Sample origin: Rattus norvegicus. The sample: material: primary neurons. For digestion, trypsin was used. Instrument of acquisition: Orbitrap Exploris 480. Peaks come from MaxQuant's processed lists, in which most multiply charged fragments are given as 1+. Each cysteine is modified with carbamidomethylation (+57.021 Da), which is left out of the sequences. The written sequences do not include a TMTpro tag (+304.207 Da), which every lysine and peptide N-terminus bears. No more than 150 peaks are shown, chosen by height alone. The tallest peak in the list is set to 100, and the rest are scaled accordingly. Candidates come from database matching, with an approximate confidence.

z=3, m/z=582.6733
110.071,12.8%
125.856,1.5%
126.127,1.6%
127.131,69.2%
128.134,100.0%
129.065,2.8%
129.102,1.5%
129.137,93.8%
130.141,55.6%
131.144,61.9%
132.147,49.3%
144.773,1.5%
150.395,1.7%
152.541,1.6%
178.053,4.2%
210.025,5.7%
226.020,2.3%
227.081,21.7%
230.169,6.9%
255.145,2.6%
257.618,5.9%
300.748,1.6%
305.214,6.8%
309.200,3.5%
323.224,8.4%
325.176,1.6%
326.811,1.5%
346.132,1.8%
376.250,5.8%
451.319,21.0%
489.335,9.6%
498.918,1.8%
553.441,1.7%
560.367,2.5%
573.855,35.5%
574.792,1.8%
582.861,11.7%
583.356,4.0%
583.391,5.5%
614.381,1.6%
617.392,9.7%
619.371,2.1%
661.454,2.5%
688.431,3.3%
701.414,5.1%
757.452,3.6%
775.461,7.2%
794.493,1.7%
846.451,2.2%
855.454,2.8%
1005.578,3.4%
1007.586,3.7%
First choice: ALQASVGNSYK
Confidence: confident, 99%
Precursor error: +0.7 ppm | Explained intensity: 75% | Bond coverage: 8 of 10 | Organism: Rattus norvegicus | Observed mass: 1744.998 Da
Annotation:
mz,ion
126.127,reporter ion
127.131,reporter ion
128.134,reporter ion
129.137,reporter ion
130.141,reporter ion
131.144,reporter ion
132.147,reporter ion
305.214,cleaved tag
376.250,b1+
451.319,y1+
489.335,b2+
614.381,y2+
617.392,b3+
688.431,b4+
701.414,y3+
757.452,b5-H2O+
775.461,b5+
855.454,y5-NH3+